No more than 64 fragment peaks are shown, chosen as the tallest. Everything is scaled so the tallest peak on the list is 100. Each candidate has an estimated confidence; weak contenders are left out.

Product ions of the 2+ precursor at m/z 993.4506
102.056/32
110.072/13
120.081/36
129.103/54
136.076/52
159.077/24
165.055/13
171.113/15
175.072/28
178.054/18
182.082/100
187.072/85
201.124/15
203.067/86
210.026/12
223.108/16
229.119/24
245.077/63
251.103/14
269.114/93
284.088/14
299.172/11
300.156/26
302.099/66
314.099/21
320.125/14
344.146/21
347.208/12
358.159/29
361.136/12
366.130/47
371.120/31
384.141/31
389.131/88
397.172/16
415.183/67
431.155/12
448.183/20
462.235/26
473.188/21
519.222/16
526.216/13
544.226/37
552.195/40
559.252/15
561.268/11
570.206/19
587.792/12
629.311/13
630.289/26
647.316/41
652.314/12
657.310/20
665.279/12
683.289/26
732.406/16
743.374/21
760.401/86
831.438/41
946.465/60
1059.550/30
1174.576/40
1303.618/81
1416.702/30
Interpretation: KAFDNAIADLDEIGEDSY
Assignment confidence: very strong, 99%
Alternative assignments: none
Matched intensity: 84% | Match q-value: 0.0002 | Precursor neutral mass: 1984.887 Da | Stretches of unproven order: K1-F3, N5-A6, G14-E15
Interpreted peaks: imm E (102.056); imm F (120.081); imm Y (136.076); internal AD-CO (159.077); internal IG (171.113); internal DS-CO (175.072); y1 (182.082); internal AD (187.072); internal DL-CO (201.124); internal DS (203.067); internal DL (229.119); internal DE (245.077); y2-H2O (251.103); y2 (269.114); internal GED-H2O (284.088); internal NAI (299.172); internal IAD (300.156); internal GED (302.099); internal DLD (344.146); b3 (347.208); internal LDE (358.159); y3-H2O (366.130); y3 (384.141); internal GEDS (389.131); internal ADLD (415.183); internal AFDN (448.183); b4 (462.235); internal DLDE (473.188); y5-H2O (552.195); b5-NH3 (559.252); y5 (570.206); b11 2+ (587.792); b6-H2O (629.311); b6-NH3 (630.289); b6 (647.316); b12 2+ (652.314); y6-H2O (665.279); y6 (683.289); a7 (732.406); b7-NH3 (743.374); b7 (760.401); b8 (831.438); b9 (946.465); b10 (1059.550); b11 (1174.576); b12 (1303.618); b13 (1416.702)

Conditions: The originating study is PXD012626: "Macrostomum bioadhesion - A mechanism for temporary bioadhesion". The sample material stems from Macrostomum lignano. The enzyme used for digestion was Lys-N. The instrument was Q Exactive, and the fragmentation method was HCD.